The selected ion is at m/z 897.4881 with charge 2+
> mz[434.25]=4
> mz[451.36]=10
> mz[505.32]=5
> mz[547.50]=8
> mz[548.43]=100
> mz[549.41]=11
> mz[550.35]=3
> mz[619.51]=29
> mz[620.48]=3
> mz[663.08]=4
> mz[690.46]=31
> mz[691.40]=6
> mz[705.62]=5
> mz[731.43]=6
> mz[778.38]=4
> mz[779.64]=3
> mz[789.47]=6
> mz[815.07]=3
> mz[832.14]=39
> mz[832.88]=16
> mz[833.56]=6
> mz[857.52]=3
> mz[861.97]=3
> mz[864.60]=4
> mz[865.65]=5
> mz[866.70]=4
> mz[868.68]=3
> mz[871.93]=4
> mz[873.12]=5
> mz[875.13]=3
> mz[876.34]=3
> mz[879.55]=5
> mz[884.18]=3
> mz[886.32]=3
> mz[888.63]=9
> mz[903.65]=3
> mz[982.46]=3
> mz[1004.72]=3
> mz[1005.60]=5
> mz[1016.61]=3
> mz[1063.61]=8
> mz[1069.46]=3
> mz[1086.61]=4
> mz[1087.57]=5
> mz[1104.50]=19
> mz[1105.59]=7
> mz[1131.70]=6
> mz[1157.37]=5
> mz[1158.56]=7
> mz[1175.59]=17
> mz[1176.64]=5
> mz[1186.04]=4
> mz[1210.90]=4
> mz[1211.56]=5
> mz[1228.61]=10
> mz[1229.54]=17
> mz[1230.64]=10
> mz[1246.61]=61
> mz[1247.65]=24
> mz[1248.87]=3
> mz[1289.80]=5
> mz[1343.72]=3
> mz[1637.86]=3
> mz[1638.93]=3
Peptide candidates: {"ISM[Oxidation]SEVDLNVAAPK[TMTpro]": "99%"}
PTMs: oxidation on M3 and a TMTpro tag on K14
Elemental formula: C71[13C]7H133N17[15N]2O26S
Theoretical neutral mass: 1792.9565 Da
Precursor mass error: +2.8 ppm
Explained intensity: 74%
Bonds covered: 8 of 13
Protein match: Neuroblast differentiation-associated protein AHNAK (AHNAK, Q09666)
Protein positions: 569-582
Protein's organism: Homo sapiens
Observed mass: 1792.962 Da
Order not shown by the fragments: I1-V6
Annotation:
451.36: y1
548.43: y2
619.51: y3
690.46: y4
789.47: y5
903.65: y6
1016.61: y7
1131.70: y8
778.38: b7
1005.60: b9
1104.50: b10
1175.59: b11
1246.61: b12
1343.72: b13
434.25: y1-NH3
832.14: y13-H2O(2+)
1086.61: b10-H2O
1087.57: b10-NH3
1158.56: b11-NH3
1228.61: b12-H2O
1229.54: b12-NH3
888.63: parent-H2O(2+)
549.41: y2 iso1
620.48: y3 iso1
691.40: y4 iso1
1105.59: b10 iso1
1176.64: b11 iso1
1230.64: b12-NH3 iso1
1247.65: b12 iso1

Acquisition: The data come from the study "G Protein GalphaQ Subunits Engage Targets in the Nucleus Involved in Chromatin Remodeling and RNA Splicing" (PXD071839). Origin (species): Homo sapiens. Recorded for this sample: strain: HEK293A; material: cells; extract: streptavidin pulldown of biotinylated proteins; multiplexed conditions: Galphaq(Q209L)-TurboID, Galphaq(wild type)-TurboID, TurboID-CaaX control. Protein cleavage by trypsin. Instrument and fragmentation method: Orbitrap Fusion, CID. Low-resolution MS/MS; allow 0.5 m/z on fragment masses.